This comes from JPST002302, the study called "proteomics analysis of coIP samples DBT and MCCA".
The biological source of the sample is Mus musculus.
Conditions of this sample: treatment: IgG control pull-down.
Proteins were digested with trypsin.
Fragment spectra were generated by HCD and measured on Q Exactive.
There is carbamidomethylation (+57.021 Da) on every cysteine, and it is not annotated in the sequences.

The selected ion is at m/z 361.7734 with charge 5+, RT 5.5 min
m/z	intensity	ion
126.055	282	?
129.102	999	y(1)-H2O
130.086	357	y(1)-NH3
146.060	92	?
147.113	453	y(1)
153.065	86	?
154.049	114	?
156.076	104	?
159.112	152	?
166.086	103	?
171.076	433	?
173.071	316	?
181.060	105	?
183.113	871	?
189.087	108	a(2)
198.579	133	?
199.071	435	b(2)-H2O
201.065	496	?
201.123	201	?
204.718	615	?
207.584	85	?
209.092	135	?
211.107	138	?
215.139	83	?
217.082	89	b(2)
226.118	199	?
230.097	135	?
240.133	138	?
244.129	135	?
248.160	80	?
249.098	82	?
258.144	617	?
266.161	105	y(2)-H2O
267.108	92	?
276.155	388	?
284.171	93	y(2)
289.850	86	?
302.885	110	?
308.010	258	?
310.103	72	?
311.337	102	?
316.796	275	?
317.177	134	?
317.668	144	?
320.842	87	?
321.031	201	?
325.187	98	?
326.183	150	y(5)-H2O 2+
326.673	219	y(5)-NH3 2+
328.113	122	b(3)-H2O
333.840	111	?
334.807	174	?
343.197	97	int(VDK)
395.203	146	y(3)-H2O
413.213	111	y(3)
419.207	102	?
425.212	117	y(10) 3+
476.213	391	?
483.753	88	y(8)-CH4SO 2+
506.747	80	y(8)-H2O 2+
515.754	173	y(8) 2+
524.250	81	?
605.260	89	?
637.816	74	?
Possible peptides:
  ESESVDKVM(ox)DQKEHK	good, 90%
Mods: oxidation on M9
Molecular formula: C73H121N21O30S
Calculated monoisotopic mass: 1803.8309 Da
Precursor error: -0.2 ppm
Matched intensity: 30%
Bonds covered: 6 of 14
Residues the ladder does not order: E1-S2, E3-V5, D6-K7, V8-K12